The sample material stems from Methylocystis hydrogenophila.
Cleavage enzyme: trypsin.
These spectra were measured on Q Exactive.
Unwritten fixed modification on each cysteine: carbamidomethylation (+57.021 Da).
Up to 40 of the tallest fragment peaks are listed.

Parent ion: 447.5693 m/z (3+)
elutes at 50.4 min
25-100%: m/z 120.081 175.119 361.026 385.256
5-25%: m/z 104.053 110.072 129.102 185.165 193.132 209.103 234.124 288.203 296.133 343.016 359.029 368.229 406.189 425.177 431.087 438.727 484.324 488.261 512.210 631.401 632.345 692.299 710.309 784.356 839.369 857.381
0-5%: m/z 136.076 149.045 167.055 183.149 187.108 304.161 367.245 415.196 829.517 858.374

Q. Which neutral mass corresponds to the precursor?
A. 1339.686 Da, where the mass equals 3 times (m/z − 1.00728).

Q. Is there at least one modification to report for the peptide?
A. No modification to report.

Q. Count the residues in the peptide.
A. Residue count: 12.

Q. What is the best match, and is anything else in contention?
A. TDAHSPTFVPLR
Match probability: 99%

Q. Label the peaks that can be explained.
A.
110.072 → H immonium
120.081 → F immonium
175.119 → y(1)+
193.132 → y(3)++
209.103 → int(AH)
288.203 → y(2)+
296.133 → b(6)-H2O++
367.245 → y(3)-H2O+
368.229 → y(3)-NH3+
385.256 → y(3)+
425.177 → b(4)+
484.324 → y(4)+
512.210 → b(5)+
692.299 → b(7)-H2O+
710.309 → b(7)+
839.369 → b(8)-H2O+
857.381 → b(8)+

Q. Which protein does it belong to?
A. Glycosyl transferase family 36 (EHO51_07350, A0A3G8M6X2, Methylocystis rosea), residues 1135 to 1146; it is shared, with other genes numbering 1.

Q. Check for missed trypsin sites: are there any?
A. Count: 0.

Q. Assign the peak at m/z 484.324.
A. The identity of the m/z 484.324 peak is y(4)+: the last 4 residues (VPLR), charge 1+.

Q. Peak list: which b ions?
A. b4, b5, b7 and b8.